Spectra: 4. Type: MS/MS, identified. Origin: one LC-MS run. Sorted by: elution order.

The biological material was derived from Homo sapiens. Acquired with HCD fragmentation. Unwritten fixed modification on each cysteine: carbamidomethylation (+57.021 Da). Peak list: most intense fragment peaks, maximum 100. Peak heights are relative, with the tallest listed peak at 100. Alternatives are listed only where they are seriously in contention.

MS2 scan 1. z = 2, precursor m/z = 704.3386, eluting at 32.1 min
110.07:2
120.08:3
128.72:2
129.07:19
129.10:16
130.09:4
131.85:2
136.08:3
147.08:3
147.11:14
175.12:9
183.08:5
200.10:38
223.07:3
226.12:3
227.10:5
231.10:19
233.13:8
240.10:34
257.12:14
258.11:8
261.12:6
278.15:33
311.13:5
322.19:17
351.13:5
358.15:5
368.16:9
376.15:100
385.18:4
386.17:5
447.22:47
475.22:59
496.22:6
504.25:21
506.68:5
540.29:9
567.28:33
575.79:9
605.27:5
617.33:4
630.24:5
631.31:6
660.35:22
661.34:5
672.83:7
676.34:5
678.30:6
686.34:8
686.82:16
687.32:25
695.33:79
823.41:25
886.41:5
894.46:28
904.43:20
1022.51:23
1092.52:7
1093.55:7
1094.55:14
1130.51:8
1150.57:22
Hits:
* EQQQAYRPEMK (confidence 99%)
Marked peaks:
y1-18 129.10
y1-17 130.09
imm(Y) 136.08
y1 147.11
internal QA 200.10
internal PE 227.10
b2-18 240.10
internal QQ 257.12
b2 258.11
y2-17 261.12
y2 278.15
internal PEM 358.15
b3-18 368.16
internal QQQ 385.18
b3 386.17
b4-18 496.22
y4 504.25
y9-17^2+ 567.28
y9^2+ 575.79
y10-17^2+ 631.31
y5 660.35
parent-18^2+ 695.33
y6 823.41
b7-18 886.41
y7 894.46
b7 904.43
y8 1022.51
b9 1130.51
y9 1150.57

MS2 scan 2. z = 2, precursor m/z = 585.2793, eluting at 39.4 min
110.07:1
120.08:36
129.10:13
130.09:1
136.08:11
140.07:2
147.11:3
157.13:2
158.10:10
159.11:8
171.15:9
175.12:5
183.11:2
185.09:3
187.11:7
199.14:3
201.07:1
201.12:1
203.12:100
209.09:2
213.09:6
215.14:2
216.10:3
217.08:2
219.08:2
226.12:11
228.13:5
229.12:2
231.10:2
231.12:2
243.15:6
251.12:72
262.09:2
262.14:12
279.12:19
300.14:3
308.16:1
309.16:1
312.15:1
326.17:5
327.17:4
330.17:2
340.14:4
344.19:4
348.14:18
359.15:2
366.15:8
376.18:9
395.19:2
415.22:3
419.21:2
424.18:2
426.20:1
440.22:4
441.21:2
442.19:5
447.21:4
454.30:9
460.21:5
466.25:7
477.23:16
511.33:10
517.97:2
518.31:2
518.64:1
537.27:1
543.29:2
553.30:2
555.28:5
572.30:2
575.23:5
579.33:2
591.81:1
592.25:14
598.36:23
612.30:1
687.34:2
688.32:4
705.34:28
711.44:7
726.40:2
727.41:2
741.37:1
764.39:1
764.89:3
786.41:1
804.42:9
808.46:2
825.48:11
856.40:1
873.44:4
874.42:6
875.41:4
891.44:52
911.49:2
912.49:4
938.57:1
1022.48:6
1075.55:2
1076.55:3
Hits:
* FMSVLDTNKD (confidence 99%)
Marked peaks:
imm(F) 120.08
internal SV-28 159.11
internal SV 187.11
internal MS-18 201.07
internal LD-28 201.12
internal TN 216.10
internal DT 217.08
internal MS 219.08
internal LD 229.12
internal NK 243.15
a2 251.12
y2 262.14
b2 279.12
internal LDT 330.17
internal TNK 344.19
b3-18 348.14
y3-17 359.15
b3 366.15
y3 376.18
internal SVLD 415.22
b4-18 447.21
y4-17 460.21
y4 477.23
y5-17 575.23
y5 592.25
y6-18 687.34
y6-17 688.32
y6 705.34
y7 804.42
y8-18 873.44
y8-17 874.42
y8 891.44
y9 1022.48

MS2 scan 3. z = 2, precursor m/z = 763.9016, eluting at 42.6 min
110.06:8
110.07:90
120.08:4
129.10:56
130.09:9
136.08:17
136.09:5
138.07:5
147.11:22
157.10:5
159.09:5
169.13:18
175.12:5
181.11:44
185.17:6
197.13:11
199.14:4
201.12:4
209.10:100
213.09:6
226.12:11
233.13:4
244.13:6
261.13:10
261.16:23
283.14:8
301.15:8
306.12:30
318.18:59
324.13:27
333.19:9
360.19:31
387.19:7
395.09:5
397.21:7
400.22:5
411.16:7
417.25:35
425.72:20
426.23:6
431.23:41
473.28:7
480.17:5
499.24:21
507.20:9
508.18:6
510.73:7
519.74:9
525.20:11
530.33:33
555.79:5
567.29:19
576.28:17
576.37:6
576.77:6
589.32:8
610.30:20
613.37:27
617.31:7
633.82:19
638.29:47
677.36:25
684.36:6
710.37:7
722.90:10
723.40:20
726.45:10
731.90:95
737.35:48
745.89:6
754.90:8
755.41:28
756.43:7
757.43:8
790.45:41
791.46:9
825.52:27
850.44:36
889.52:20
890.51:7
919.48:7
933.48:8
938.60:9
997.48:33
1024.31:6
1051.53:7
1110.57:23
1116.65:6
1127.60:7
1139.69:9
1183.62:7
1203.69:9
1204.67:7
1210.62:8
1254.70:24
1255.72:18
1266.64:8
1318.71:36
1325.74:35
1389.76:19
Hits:
* HADSNIVIM[Oxidation]LVGNK (confidence 99%)
Marked peaks:
imm(H) 110.07
y1-18 129.10
y1-17 130.09
y1 147.11
internal VG 157.10
a2 181.11
b2 209.10
internal IM[Oxidation]-28 233.13
y2-17 244.13
internal IM[Oxidation] 261.13
y2 261.16
y3-17 301.15
b3-18 306.12
y3 318.18
b3 324.13
internal VIM[Oxidation] 360.19
y4-17 400.22
b4 411.16
y4 417.25
b8^2+ 425.72
internal IVIM[Oxidation] 473.28
b9^2+ 499.24
b5-18 507.20
b5-17 508.18
b5 525.20
y5 530.33
b10^2+ 555.79
a6 610.30
y6-64 613.37
b12^2+ 633.82
b6 638.29
y6 677.36
y7-64 726.45
parent-64^2+ 731.90
b7 737.35
parent-18^2+ 754.90
y7 790.45
y8-64 825.52
b8 850.44
y8 889.52
b9-64 933.48
y9-64 938.60
b9 997.48
b10 1110.57
y10 1116.65
y11 1203.69
y12-64 1254.70
b12 1266.64
y12 1318.71
y13-64 1325.74
y13 1389.76

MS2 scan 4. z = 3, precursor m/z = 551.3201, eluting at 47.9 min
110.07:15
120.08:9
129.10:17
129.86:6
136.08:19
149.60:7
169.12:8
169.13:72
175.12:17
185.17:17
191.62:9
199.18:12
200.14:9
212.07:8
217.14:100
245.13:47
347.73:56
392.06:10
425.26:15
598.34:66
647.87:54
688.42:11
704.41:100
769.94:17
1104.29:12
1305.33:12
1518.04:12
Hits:
* IMLVGNKSDLRHLR (confidence 99%)
Marked peaks:
imm(H) 110.07
y1 175.12
a2 217.14
b2 245.13
y5^2+ 347.73
y3 425.26
y10^2+ 598.34
y11^2+ 647.87
y12^2+ 704.41
y13^2+ 769.94